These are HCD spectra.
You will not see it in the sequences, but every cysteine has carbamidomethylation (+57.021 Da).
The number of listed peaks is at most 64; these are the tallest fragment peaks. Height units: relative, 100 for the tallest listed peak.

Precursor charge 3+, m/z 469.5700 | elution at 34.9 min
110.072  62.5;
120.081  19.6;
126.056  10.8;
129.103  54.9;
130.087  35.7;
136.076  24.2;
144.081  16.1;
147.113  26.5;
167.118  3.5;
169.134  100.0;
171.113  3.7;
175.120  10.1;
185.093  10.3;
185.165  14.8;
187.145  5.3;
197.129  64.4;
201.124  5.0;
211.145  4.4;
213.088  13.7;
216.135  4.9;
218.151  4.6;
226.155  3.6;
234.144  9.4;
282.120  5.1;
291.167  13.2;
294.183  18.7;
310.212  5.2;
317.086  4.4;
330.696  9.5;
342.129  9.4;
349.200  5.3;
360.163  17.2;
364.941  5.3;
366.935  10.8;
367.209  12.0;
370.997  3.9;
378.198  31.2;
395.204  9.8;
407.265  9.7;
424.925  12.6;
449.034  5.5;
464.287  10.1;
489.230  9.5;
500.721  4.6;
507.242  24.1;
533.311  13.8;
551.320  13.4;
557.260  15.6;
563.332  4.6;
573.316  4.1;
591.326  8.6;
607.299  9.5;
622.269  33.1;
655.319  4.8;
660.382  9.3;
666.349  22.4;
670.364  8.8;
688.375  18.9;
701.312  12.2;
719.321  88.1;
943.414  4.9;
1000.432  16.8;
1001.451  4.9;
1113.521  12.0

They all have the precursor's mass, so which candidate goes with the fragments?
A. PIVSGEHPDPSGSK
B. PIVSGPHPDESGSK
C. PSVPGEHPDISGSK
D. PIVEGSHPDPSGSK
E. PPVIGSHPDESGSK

Candidate E. Number of matched b and y ions: 7 for A, 13 for B, 6 for C, 7 for D and 19 for E.

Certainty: 0.99
Matched peaks:
110.07 imm H
129.10 y1-H2O
130.09 y1-NH3
147.11 y1
167.12 a2
169.13 int(PV-CO)
171.11 int(IG)
185.09 int(PD-CO)
197.13 int(PV)
213.09 int(PD)
216.14 y2-H2O
234.14 y2
282.12 int(GSH)
291.17 y3
294.18 b3
310.21 int(PVI)
342.13 int(PDE)
360.16 y7^2
378.20 y4
395.20 int(IGSH)
407.27 b4
464.29 b5
489.23 y5-H2O
500.72 y10^2
507.24 y5
533.31 b6-H2O
551.32 b6
557.26 y11^2
591.33 int(PVIGSH)
622.27 y6
655.32 y13^2
660.38 a7
670.36 b7-H2O
688.38 b7
701.31 y7-H2O
719.32 y7
943.41 y9
1000.43 y10
1113.52 y11